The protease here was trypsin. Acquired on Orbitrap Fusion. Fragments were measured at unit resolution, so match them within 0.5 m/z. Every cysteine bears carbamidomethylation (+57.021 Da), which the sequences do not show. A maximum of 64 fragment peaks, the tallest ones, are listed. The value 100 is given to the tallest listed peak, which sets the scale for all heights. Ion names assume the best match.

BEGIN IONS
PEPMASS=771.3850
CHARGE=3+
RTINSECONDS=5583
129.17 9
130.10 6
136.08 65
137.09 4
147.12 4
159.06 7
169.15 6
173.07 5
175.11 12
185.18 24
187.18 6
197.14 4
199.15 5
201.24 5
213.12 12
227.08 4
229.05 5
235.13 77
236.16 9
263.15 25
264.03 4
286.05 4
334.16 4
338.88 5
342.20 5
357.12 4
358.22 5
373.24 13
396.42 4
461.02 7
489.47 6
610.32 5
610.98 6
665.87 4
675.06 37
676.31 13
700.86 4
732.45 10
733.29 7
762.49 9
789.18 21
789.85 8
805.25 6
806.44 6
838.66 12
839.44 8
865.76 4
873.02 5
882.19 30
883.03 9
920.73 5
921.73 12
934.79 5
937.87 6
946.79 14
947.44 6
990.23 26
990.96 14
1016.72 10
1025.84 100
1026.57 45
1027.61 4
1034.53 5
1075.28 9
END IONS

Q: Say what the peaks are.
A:
175.11	y1 +R
676.31	y5
338.88	y5++
396.42	y6++ +D
610.32	y10++
675.06	y11++ +E
732.45	y12++ +D
789.18	y13++ +L
838.66	y14++ +V
882.19	y15++ +S
990.23	y17++ +SE
1025.84	y18++ +A
1075.28	y19++ +V
263.15	b2 +YV
334.16	b3 +A
1016.72	y18-H2O++
235.13	a2
946.79	y16++ or b17++
136.08	immonium Y

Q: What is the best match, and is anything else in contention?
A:
  YVASESVLDELEGEDRVVFR | confident, 99%

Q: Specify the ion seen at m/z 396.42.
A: Ion: y6++. m/z: 396.42. Corresponds to the last 6 residues (DRVVFR), charge 2+.

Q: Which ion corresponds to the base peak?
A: At m/z 1025.84: y18++, corresponding to the last 18 residues (ASESVLDELEGEDRVVFR), charge 2+.